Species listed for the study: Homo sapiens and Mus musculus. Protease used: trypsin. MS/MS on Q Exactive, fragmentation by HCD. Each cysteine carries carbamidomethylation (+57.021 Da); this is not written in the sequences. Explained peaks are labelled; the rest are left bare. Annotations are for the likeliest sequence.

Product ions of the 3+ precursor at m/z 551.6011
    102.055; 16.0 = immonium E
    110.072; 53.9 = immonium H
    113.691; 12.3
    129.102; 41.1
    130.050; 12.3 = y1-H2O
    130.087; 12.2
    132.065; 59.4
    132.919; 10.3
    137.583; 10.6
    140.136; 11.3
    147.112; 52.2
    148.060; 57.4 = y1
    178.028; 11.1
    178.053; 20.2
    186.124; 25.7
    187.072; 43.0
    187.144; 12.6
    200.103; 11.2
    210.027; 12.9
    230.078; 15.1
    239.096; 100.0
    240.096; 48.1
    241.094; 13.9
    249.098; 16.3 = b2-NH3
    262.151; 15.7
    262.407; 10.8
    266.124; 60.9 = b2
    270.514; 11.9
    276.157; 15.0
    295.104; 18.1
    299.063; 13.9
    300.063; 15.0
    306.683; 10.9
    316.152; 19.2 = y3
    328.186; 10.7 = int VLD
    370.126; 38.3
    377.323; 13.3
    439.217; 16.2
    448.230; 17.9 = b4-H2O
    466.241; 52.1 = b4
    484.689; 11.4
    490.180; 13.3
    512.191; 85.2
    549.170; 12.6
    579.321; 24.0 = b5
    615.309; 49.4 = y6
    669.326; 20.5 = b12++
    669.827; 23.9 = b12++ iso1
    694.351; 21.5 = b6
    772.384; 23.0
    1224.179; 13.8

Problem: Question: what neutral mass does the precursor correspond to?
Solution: Using (m/z − 1.00728) × 3, the mass is 1651.781 Da.

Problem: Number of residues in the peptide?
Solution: Its length is 15 residues.

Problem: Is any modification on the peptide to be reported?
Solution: No, none to report.

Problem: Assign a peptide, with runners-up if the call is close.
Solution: HQTVLDNTEGKNPAE [0.99]

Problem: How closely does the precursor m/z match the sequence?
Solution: Error in ppm: +0.8 (calculated m/z 551.6007).

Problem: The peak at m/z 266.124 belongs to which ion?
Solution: m/z 266.124: b2, the first 2 residues (HQ), charge 1+.

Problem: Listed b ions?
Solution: b2, b4, b5, b6 and b12.